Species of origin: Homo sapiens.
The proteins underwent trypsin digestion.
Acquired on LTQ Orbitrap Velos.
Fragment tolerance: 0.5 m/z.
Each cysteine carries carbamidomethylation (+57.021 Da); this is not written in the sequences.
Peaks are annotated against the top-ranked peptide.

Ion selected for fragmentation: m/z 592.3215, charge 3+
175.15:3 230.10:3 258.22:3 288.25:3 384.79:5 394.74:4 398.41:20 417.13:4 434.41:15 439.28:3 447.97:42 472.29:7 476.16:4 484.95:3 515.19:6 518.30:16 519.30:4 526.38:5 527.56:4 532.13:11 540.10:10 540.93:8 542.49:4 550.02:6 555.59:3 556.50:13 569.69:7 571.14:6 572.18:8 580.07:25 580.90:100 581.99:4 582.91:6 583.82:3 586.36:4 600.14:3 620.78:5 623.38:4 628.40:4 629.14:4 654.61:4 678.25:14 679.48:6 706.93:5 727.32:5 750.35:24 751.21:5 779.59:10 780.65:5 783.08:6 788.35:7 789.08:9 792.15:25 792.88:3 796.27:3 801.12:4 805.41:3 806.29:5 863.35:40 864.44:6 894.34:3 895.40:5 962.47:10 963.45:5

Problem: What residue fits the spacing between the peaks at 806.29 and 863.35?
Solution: Between the peaks lies a gap of 57.06, matching glycine (G), for which the residue mass is 57.02.

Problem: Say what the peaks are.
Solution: 175.15 y1 +R; 417.13 y3 +IE; 518.30 y4 +T; 678.25 y5 +C; 806.29 y6 +Q; 863.35 y7 +G; 962.47 y8 +V; 580.07 y10++ +PV; 750.35 y13++ +GRK; 788.35 y6-H2O; 398.41 b7-H2O++; 447.97 b8-H2O++; 792.15 b14-H2O++; 519.30 y4 13C; 864.44 y7 13C; 963.45 y8 13C

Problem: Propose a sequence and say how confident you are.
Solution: QFGRKPVVGQCTIER
Reliability: confident

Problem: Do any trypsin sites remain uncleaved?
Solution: Yes; the enzyme missed 1, after R4.

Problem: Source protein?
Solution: Myoferlin (MYOF, Q9NZM1), residues 1382 to 1396.

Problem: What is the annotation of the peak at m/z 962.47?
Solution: The annotation at m/z 962.47 is y8, which stands for the last 8 residues (VGQCTIER), charge 1+.